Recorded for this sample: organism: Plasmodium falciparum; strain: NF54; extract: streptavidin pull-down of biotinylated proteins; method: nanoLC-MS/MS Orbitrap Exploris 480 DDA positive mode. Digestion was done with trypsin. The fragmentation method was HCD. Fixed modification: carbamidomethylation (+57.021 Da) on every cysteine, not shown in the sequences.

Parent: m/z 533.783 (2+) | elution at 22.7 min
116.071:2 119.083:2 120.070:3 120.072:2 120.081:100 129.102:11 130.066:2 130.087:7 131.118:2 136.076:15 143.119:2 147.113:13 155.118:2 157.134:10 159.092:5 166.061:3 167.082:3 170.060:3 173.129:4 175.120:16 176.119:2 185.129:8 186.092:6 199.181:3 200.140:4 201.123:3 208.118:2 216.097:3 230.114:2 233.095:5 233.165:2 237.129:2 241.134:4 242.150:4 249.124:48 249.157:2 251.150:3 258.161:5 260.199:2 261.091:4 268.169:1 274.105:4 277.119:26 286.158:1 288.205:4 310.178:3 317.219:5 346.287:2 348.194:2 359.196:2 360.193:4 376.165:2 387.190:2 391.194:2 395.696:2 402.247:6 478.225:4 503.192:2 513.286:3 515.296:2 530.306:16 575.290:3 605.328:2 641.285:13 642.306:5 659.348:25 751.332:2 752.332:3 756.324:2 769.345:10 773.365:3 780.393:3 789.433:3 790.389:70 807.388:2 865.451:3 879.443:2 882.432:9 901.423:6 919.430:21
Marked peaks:
* 175.120 = y1 +R
* 391.194 = y3 +TD
* 478.225 = y4 +S
* 641.285 = y5 +Y
* 769.345 = y6 +Q
* 882.432 = y7 +L
* 185.129 = b2 +AL
* 751.332 = y6-18
* 752.332 = y6-17
* 376.165 = y6-18^2
* 659.348 = b6-17
* 157.134 = a2
* 136.076 = Y immonium
Plausible peptides:
1. ALLQYSTDR	confident, 99%
PTMs: none; Molecular formula: C46H75N13O16; Calculated mass: 1065.5455 Da; Bonds covered: 6 of 8; Neutral mass: 1065.551 Da; Cleavage: one end was not made by the enzyme; Residues whose order the peaks leave open: A1-L2, T7-D8